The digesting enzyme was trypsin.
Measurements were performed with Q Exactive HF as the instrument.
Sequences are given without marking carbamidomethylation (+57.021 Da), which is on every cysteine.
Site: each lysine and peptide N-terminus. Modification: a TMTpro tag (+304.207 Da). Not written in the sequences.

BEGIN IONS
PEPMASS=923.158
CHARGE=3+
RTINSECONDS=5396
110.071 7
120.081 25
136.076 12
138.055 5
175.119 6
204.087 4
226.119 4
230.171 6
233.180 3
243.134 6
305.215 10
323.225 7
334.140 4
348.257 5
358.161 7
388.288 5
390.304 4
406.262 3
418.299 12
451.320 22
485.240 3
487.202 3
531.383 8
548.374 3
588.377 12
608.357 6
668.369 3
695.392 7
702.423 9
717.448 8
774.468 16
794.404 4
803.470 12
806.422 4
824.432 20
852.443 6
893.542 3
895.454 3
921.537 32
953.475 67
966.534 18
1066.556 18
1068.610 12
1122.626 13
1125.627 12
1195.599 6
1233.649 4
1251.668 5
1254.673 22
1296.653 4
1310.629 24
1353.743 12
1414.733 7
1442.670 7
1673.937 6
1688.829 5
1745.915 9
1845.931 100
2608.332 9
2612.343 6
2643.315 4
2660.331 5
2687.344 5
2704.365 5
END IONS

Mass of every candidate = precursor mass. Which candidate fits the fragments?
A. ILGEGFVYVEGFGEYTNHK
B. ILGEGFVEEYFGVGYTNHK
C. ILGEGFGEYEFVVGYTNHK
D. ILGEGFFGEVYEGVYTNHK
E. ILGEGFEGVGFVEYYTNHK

ILGEGFFGEVYEGVYTNHK, candidate D.

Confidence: 0.99
Fragment annotation: 451.32: y1+; 588.38: y2+; 702.42: y3+; 803.47: y4+; 966.53: y5+; 1122.63: y7+; 1251.67: y8+; 1414.73: y9+; 418.30: b1+; 531.38: b2+; 717.45: b4+; 774.47: b5+; 921.54: b6+; 1068.61: b7+; 1125.63: b8+; 1254.67: b9+; 1353.74: b10+; 1233.65: y8-H2O+; 390.30: a1+; 893.54: a6+; 334.14: int EGF; 110.07: imm H; 120.08: imm F; 136.08: imm Y; 305.22: whole tag